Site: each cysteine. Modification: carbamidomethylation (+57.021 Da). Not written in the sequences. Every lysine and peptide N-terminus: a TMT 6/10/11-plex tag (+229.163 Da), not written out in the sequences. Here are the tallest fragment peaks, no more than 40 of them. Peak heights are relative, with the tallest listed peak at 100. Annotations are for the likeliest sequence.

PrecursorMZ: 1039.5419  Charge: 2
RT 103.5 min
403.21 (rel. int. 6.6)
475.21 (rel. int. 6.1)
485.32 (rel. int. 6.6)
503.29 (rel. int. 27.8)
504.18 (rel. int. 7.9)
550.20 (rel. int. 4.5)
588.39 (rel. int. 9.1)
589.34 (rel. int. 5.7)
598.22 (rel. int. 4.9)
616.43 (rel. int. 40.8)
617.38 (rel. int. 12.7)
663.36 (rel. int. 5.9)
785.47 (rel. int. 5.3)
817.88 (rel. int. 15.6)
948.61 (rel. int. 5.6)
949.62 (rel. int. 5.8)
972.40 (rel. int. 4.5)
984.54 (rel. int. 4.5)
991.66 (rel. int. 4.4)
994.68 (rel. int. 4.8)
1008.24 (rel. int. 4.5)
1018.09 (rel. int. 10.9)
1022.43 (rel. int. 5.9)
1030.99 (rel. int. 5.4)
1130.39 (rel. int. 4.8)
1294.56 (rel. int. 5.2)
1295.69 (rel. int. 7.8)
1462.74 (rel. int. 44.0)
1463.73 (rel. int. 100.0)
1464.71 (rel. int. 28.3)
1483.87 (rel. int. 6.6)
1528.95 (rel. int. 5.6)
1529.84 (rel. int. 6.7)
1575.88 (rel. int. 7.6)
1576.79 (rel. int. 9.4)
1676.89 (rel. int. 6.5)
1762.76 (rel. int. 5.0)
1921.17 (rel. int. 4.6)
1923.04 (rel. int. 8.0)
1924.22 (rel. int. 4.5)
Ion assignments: y3+ at 403.21 | b2-H2O+ at 485.32 | b2+ at 503.29 | b2+ M+1 at 504.18 | y4+ at 550.20 | a3+ at 588.39 | b3+ at 616.43 | b3+ M+1 at 617.38 | y5+ at 663.36 | y8+ at 948.61 | b7-NH3+ at 984.54 | y11+ at 1294.56 | y13+ at 1462.74 | b12+ at 1528.95 | b12+ M+1 at 1529.84 | y14+ at 1575.88
Match: SWLPAGCETAILFPMR, high, 90%
Modified residues: only the fixed ones | Elemental formula: C92[13C]4H149N22[15N]O24S2 | Error: +0.0 ppm | Intensity explained: 43% | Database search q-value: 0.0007 | Precursor neutral mass: 2077.069 Da

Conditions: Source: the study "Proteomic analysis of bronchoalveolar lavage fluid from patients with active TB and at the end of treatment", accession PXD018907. Sample origin: Homo sapiens. Sample details: material: bronchoalveolar lavage fluid supernatant; mixed groups: active TB pretreatment and end of treatment in one TMT set; extract: albumin and IgG depleted, C18 StageTip fractionated peptides; fraction: fraction 8. Protein cleavage by trypsin. Instrument: Orbitrap Fusion Lumos; fragmentation: CID. Expect fragment mass errors of up to 0.5 m/z.